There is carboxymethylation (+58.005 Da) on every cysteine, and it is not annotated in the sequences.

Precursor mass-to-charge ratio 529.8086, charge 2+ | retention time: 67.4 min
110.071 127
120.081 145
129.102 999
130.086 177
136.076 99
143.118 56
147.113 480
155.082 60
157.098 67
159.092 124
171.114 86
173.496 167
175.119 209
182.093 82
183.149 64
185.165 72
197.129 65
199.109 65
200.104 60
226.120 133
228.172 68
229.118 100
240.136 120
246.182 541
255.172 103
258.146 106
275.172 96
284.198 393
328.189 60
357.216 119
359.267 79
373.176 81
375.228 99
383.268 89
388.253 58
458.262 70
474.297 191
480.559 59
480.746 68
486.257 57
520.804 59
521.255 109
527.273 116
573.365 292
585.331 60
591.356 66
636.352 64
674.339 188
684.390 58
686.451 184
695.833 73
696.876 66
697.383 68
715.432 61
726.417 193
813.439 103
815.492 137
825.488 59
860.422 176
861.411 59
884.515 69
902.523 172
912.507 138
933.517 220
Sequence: [+27.9949]-KSELVVEVK - fairly high
PTMs: formylation on the N-terminus
Calculated monoisotopic mass: 1057.6019 Da
Precursor mass error: +0.7 ppm
Cleavages seen: 8 of 8
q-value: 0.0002
Species: Homo sapiens
Precursor neutral mass: 1057.603 Da
Order not fixed by the main ion series: none
Ion assignments: 129.10 is a1+ | 246.18 is y2+ | 147.11 is y1+ | 573.37 is y5+ | 474.30 is y4+ | 686.45 is y6+ | 130.09 is y1-NH3+ | 902.52 is y8+ | 912.51 is b8+ | 815.49 is y7+ | 226.12 is b2-H2O+ | 357.22 is y3-H2O+ | 813.44 is b7+ | 229.12 is int(VE) | 375.23 is y3+ | 373.18 is b3+ | 458.26 is a4+ | 884.52 is y8-H2O+ | 228.17 is y2-H2O+ | 157.10 is b1+ | 585.33 is b5+ | 328.19 is int(VVE) | 520.80 is parent-H2O++ | 684.39 is b6+ | 486.26 is b4+

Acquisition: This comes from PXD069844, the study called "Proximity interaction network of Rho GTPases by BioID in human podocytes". The material is from Homo sapiens. Enzyme used for proteolysis: trypsin. Mass spectrometer used: Orbitrap Fusion.